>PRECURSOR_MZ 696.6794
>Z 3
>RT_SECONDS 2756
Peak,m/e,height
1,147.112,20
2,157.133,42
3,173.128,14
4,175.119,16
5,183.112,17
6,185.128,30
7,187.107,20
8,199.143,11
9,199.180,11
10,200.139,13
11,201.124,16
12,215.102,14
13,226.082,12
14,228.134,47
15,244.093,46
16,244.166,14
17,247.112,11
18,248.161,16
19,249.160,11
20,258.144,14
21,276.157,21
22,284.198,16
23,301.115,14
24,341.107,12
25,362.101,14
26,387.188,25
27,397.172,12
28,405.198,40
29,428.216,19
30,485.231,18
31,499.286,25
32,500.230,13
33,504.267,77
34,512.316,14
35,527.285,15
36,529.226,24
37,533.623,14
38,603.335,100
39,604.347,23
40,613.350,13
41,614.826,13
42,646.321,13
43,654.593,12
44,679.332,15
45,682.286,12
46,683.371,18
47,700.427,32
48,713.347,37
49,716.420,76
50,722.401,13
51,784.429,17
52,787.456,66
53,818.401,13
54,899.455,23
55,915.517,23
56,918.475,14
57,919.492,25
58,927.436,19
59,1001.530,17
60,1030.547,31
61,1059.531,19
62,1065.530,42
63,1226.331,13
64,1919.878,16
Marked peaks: 147.112 [y1]; 276.157 [y2]; 405.198 [y3]; 504.267 [y4]; 603.335 [y5]; 716.420 [y6]; 787.456 [y7]; 915.517 [y8]; 1030.547 [y9]; 185.128 [b2]; 428.216 [b4]; 485.231 [b5]; 713.347 [b7]; 927.436 [b9]; 258.144 [y2-H2O]; 387.188 [y3-H2O]; 679.332 [y12-H2O^2]; 157.133 [a2]; 187.107 [internal DV-CO]; 199.143 [internal VV]; 200.139 [internal IN-CO]; 215.102 [internal DV]; 226.082 [internal NE-H2O]; 228.134 [internal IN]; 244.093 [internal NE]; 284.198 [internal AIV]; 301.115 [internal NEG]; 362.101 [internal DMD]
Interpretation: AINEGLDVDMDQAIVVEEK (0.99)
Modifications: none | Chemical formula: C88H146N22O34S | Cleavages seen: 14 of 18 | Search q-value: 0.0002 | Protein match: short-chain-enoyl-CoA hydratase (crt, B0M9N3) | Position in protein: 210-228 | Taxon: Anaerostipes caccae | Observed mass: 2087.016 Da

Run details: The study's record names Anaerostipes caccae and Pseudoramibacter alactolyticus. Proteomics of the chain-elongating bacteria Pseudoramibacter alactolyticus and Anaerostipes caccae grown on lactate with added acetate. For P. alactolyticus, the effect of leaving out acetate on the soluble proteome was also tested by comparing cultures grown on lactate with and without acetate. Proteolysis was carried out with trypsin. Data were collected with HCD fragmentation on Q Exactive.